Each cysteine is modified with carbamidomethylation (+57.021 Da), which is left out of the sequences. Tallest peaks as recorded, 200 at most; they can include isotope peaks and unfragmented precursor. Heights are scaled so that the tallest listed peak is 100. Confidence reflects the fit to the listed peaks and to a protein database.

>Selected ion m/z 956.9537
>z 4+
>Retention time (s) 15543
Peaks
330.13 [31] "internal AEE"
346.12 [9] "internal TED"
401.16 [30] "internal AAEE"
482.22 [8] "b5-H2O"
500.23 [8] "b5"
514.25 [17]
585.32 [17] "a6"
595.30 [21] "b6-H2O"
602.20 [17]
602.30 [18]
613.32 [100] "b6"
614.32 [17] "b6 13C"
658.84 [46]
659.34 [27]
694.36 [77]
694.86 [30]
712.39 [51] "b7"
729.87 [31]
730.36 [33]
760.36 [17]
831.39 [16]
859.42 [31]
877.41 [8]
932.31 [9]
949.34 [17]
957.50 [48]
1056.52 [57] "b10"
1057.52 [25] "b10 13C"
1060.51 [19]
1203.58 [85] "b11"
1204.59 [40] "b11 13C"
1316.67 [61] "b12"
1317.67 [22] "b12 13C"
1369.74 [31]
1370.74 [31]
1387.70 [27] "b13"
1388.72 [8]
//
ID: EIAEGIVTNEFIAAEEIVTEDPVFAAFEDENNEAV
ID confidence: low, 60%
Could also be: nothing close

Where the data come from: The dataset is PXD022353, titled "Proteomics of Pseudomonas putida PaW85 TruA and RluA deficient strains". Origin (species): Pseudomonas putida KT2440. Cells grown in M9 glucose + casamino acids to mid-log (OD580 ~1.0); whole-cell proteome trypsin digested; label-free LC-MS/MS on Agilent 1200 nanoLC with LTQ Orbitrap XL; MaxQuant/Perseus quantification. Recorded for this sample: strain: PaW85 (KT2440 isogenic); material: whole cells; genotype: wild type; medium: M9 glucose + casamino acids; time: mid-log phase. Digest: trypsin. The peptides were measured on LTQ Orbitrap XL.